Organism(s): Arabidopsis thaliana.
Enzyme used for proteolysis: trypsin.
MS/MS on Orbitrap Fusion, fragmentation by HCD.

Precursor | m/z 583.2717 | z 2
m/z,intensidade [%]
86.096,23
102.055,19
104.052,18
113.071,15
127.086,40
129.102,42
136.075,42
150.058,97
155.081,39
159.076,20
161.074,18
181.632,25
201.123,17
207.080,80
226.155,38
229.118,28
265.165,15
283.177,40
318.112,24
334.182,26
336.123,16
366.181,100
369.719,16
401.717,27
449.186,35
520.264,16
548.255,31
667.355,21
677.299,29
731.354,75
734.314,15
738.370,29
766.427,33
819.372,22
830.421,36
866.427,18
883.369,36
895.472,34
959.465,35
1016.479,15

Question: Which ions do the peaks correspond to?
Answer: 102.06 Imm-E, 104.05 Imm-M, 127.09 a2, 150.06 y1, 155.08 b2, 201.12 internal VE-CO, 207.08 y2, 226.16 internal PK, 229.12 internal VE, 265.17 b3-H2O, 283.18 b3, 318.11 y3-H2O, 336.12 y3, 366.18 b7++, 449.19 internal PGFM(+15.99), 548.26 internal PGFM(+15.99)V, 667.36 b7-CH4SO, 677.30 internal PGFM(+15.99)VE, 731.35 b7, 766.43 b8-CH4SO, 819.37 y8-CH4SO, 830.42 b8, 883.37 y8, 895.47 b9-CH4SO, 959.47 b9, 1016.48 b10

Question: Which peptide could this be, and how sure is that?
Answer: GPKPGFM(+15.99)VEGM (90%) or GPKP(+15.99)GFMVEGM (5%)
The peaks do not settle the modification site.

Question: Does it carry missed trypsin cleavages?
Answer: No, none.